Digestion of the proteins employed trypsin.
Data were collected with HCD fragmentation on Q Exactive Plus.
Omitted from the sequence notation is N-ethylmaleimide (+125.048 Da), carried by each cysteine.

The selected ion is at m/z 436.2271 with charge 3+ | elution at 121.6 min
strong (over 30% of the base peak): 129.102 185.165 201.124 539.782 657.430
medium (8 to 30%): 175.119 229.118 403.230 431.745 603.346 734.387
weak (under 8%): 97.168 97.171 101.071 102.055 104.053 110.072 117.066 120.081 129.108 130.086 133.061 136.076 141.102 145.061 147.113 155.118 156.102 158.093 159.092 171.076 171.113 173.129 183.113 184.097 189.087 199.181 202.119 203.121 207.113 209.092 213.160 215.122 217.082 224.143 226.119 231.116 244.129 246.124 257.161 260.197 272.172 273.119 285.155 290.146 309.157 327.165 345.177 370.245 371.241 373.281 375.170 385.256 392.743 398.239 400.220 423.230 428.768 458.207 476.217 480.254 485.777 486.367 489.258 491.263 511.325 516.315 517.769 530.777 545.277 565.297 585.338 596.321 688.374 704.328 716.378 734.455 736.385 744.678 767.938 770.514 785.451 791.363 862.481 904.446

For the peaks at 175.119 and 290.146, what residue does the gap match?
Observed 115.027, residue mass 115.027, matched to aspartate (D).

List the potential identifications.
DITDKMSLLDR (confident, 99%)

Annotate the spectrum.
175.119 y_1
290.146 y_2
403.230 y_3
202.119 y_3++
516.315 y_4
603.346 y_5
734.387 y_6
862.481 y_7
431.745 y_7++
489.258 y_8++
539.782 y_9++
596.321 y_10++
229.118 b_2
704.328 b_6
791.363 b_7
904.446 b_8
158.093 y_1-NH3
273.119 y_2-NH3
585.338 y_5-H2O
716.378 y_6-H2O
423.230 y_7-NH3++
480.254 y_8-H2O++
530.777 y_9-H2O++
201.124 a_2
189.087 internal-TD-CO
217.082 internal-TD
244.129 internal-DK
327.165 internal-TDK-H2O
345.177 internal-TDK
375.170 internal-DKM
476.217 internal-TDKM
104.053 Imm-M

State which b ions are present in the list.
b2, b6, b7 and b8.

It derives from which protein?
Hypoxia up-regulated protein 1 (Grp170, O46067), residues 832 to 842; it is shared, with other genes numbering 1.

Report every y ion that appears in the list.
y1, y2, y3, y4, y5, y6, y7, y8, y9 and y10.

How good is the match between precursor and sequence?
Compared with the calculated m/z (436.2272), the error amounts to -0.3 ppm.